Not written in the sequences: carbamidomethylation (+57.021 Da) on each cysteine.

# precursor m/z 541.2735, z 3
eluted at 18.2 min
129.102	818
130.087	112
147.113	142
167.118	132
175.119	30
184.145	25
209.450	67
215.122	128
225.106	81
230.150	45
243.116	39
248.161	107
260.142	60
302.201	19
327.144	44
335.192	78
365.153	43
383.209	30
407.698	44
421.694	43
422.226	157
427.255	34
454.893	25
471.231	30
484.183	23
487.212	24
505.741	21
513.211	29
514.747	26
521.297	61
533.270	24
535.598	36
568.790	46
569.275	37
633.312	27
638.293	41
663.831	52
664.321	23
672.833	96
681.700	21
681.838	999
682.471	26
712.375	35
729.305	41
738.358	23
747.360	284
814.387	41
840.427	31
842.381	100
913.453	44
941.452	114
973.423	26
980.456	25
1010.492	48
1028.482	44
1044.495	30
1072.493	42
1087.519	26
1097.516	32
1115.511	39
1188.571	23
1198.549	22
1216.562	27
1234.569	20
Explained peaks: 129.102 [y(1)-18] | 130.087 [y(1)-17] | 147.113 [y(1)] | 230.150 [y(2)-18] | 243.116 [b(2)-17] | 248.161 [y(2)] | 260.142 [b(2)] | 335.192 [y(3)] | 422.226 [y(4)] | 454.893 [y(12)^3] | 521.297 [y(5)] | 535.598 [parent-17^3] | 568.790 [y(10)^2] | 633.312 [y(11)^2] | 672.833 [y(12)-18^2] | 681.838 [y(12)^2] | 738.358 [b(13)^2] | 747.360 [y(13)^2]
Candidates, best first:
#1 KMPERGECIVSSTK [99%]
Modifications: only the fixed ones
Calculated monoisotopic mass: 1620.7964 Da
Error: +1.4 ppm
Bond coverage: 9 of 13
Precursor neutral mass: 1620.799 Da
Residues whose order the peaks leave open: R5-I9

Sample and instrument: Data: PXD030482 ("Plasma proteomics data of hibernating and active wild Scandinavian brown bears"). This sample is of Ursus arctos arctos origin. Sample details: material: blood plasma (EDTA); extract: 50K MWCO filter permeate. Enzymatic digestion was performed using trypsin. MS instrument: Q Exactive HF | fragmentation: HCD.